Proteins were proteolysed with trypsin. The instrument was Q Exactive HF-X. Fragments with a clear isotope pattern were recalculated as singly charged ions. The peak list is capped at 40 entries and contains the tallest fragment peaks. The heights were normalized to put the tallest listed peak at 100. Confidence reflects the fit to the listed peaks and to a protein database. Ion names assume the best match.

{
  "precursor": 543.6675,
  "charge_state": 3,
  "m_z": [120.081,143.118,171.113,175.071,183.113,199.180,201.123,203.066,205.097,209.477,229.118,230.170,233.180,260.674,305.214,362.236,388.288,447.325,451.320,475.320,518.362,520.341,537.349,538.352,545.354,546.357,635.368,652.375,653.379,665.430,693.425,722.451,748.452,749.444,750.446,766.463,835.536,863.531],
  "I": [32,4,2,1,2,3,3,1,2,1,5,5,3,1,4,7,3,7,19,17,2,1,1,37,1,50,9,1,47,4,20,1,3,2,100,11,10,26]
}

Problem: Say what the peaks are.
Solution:
| m/z | ion |
|---|---|
| 120.081 | F immonium |
| 143.118 | GL-CO internal |
| 171.113 | GL internal |
| 175.071 | DS-CO internal |
| 201.123 | LD-CO internal |
| 203.066 | DS internal |
| 205.097 | FG internal |
| 229.118 | LD internal |
| 260.674 | y2-H2O²⁺ |
| 305.214 | whole tag |
| 362.236 | b1 |
| 447.325 | a2 |
| 451.320 | y1 |
| 475.320 | b2 |
| 518.362 | a3 |
| 520.341 | y2-H2O |
| 538.352 | y2 |
| 546.357 | b3 |
| 635.368 | y3-H2O |
| 653.379 | y3 |
| 665.430 | a4 |
| 693.425 | b4 |
| 722.451 | a5 |
| 748.452 | y4-H2O |
| 750.446 | b5 |
| 766.463 | y4 |
| 835.536 | a6 |
| 863.531 | b6 |

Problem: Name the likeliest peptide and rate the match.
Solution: (tmtpro)-GIAFGLLDSK(tmtpro) (confident, 99%)

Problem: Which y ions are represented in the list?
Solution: y1, y2, y3 and y4.

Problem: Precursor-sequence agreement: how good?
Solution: theoretical_mz=543.6671; error=+0.8 ppm.